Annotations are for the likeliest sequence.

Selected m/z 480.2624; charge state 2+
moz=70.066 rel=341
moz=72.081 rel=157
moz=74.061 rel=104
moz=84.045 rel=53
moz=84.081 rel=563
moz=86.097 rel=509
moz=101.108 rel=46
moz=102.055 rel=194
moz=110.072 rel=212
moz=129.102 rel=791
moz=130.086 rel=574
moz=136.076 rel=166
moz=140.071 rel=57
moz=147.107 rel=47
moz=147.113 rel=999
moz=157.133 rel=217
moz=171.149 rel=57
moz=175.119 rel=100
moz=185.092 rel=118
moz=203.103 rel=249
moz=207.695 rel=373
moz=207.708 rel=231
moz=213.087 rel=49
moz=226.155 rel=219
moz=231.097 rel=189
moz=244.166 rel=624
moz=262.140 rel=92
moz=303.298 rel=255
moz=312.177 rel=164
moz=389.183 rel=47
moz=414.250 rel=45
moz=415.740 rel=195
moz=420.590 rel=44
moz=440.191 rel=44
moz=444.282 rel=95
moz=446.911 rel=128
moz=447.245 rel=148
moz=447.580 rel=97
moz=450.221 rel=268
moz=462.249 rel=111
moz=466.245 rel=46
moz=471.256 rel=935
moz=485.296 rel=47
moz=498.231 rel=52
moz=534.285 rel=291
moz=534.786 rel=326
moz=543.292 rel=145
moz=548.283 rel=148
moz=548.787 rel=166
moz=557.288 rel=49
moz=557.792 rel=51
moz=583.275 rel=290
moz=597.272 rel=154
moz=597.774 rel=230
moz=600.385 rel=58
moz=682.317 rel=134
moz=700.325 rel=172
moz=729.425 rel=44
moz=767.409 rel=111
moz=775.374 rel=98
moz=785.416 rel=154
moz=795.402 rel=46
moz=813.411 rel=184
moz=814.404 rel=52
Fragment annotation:
- y1 +K, 147.113
- y4 +PSI, 444.282
- y5 +R, 600.385
- y6 +E, 729.425
- y7^2+ +T, 415.740
- b2 +ET, 231.097
- b6, 700.325
- b7 +I, 813.411
- y1-18, 129.102
- y1-17, 130.086
- b2-18, 213.087
- b4-18, 498.231
- b6-18, 682.317
- b7-18, 795.402
- a1, 102.055
- a2, 203.103
- a7, 785.416
- precursor-18^2+, 471.256
- Imm-P, 70.066
- Imm-T, 74.061
- Imm-E-18, 84.045
- Imm-K-17, 84.081
- Imm-L/I, 86.097
- Imm-K, 101.108
Peptide matches:
1. ETERPSIK	0.99
Modifications: none; Chemical formula: C40H70N12O15; Theoretical neutral mass: 958.5084 Da; Matched intensity: 52%; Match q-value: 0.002; From protein: Anillin (Anln, Q8K298); Residues: 678-685; Protein's organism: Mus musculus; Precursor neutral mass: 958.510 Da

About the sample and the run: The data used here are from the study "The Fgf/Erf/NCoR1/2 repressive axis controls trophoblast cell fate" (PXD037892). The sample is from Mus musculus. Sample conditions: strain: TSGFP trophoblast stem cell line; material: trophoblast stem cells; genotype: Tbl1x-3xFlag overexpression; treatment: PD0325901; dose: 3 µM; extract: anti-FLAG co-immunoprecipitation of nuclear extract, on-bead digest; method: Q Exactive HF. Peptides were produced with trypsin as the protease. Tandem mass spectra were obtained by HCD.